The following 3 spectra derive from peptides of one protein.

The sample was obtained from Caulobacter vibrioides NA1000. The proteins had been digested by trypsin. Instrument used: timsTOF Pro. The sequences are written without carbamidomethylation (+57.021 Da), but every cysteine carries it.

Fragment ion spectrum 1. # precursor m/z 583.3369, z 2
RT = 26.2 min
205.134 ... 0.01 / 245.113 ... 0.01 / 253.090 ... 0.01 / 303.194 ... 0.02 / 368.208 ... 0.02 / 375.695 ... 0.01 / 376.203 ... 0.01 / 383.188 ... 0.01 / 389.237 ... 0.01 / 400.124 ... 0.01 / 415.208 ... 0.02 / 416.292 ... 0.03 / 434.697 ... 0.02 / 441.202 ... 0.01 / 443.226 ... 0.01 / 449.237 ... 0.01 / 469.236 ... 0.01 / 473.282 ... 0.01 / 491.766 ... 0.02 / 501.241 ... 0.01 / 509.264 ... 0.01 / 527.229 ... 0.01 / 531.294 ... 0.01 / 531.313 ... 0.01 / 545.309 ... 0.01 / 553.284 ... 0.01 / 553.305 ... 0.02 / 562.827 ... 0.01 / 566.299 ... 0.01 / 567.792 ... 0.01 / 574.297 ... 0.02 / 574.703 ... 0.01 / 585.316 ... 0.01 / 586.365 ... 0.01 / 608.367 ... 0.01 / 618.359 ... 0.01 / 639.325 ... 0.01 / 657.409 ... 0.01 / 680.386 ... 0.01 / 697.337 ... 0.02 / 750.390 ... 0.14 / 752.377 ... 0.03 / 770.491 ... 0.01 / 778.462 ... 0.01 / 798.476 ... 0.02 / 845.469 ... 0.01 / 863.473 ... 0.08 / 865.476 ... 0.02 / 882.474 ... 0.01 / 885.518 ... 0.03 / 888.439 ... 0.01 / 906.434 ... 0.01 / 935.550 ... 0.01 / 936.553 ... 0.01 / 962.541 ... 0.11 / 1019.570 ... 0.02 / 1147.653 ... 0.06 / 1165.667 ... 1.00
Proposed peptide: PNRPVADIVGK
Est. probability: 99%
Marked peaks:
y4: 416.29
y5 +D: 531.31
y8 +PVA: 798.48
b3 +PNR: 368.21
b7: 750.39
b7 2+: 375.70
b8 +I: 863.47
b9 +V: 962.54
b10 +G: 1019.57
y6-NH3: 585.32
y9-H2O: 936.55
b8-H2O: 845.47
precursor: 1165.67

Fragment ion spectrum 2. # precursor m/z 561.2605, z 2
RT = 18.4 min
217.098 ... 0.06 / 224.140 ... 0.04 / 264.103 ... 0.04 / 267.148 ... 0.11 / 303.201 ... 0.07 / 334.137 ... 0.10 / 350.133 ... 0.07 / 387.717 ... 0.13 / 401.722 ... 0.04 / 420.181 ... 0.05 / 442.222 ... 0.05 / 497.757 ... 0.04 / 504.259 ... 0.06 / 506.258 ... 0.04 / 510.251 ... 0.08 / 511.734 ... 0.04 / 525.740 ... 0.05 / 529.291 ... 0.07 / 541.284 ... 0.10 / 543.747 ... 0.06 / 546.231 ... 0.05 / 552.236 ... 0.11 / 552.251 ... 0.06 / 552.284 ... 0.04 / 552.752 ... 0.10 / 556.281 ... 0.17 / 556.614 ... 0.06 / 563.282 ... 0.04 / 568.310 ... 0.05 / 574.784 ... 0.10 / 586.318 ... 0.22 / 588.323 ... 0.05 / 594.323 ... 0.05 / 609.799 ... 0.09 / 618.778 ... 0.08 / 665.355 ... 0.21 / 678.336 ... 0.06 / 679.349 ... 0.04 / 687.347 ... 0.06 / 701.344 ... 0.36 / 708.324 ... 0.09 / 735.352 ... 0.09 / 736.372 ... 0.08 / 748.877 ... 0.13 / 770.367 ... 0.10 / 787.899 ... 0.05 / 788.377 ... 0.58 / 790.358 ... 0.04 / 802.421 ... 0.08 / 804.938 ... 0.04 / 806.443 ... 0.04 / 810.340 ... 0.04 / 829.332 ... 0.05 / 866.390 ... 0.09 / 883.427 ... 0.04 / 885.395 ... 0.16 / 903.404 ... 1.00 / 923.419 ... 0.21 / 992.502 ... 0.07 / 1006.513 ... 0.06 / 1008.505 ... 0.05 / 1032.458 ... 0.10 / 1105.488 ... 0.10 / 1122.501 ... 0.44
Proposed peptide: AFDSN[Deamidated]GPEGVK
Est. probability: 99%
Marked peaks:
y3 +GVK: 303.20
y5 +PE: 529.29
y6 +G: 586.32
y7 +N[Deamidated]: 701.34
y8 +S: 788.38
y9 +D: 903.40
y10 2+ +F: 525.74
b3 +AFD: 334.14
y6-H2O: 568.31
y8-H2O: 770.37
y9-H2O: 885.40
y10-H2O: 1032.46
precursor-H2O 2+: 552.25
precursor-NH3 2+: 552.75
FDS internal: 350.13

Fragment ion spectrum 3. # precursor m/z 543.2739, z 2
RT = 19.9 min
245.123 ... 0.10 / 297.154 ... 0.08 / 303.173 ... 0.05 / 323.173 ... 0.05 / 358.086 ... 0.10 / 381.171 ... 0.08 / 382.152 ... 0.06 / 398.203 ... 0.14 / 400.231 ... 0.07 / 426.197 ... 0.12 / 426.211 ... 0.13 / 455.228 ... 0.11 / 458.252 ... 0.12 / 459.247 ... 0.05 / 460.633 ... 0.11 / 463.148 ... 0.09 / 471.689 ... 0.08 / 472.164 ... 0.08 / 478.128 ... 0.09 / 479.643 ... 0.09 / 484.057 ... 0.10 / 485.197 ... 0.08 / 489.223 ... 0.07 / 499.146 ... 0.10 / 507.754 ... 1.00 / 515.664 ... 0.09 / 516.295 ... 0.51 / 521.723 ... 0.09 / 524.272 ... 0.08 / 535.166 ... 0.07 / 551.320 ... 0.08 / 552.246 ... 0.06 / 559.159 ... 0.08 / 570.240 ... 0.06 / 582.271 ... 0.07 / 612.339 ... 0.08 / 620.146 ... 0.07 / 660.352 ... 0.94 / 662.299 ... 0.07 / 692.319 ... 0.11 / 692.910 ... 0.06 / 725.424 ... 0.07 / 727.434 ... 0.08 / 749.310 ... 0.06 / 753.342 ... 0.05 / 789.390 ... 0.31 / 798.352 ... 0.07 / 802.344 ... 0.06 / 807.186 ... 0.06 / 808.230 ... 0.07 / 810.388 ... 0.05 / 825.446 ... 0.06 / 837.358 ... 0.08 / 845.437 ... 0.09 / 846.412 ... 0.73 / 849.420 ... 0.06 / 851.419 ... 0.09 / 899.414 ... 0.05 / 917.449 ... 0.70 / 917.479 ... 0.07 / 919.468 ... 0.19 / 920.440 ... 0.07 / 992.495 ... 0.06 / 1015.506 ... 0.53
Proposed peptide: APAGEGSPMLR
Est. probability: 99%
Marked peaks:
y4: 516.30
y6 +GS: 660.35
y7 +E: 789.39
y8 +G: 846.41
y9 +A: 917.45
y10 2+ +P: 507.75
b4: 297.15
b5 +E: 426.20
a5: 398.20

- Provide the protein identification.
  DUF4167 domain-containing protein (CCNA_00920, A0A0H3C6N5).

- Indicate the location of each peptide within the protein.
  AFDSNGPEGVK (31-41), PNRPVADIVGK (88-98), APAGEGSPMLR (291-301).

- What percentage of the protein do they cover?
  Residues covered: 33; residues in the protein: 370; coverage: 9%.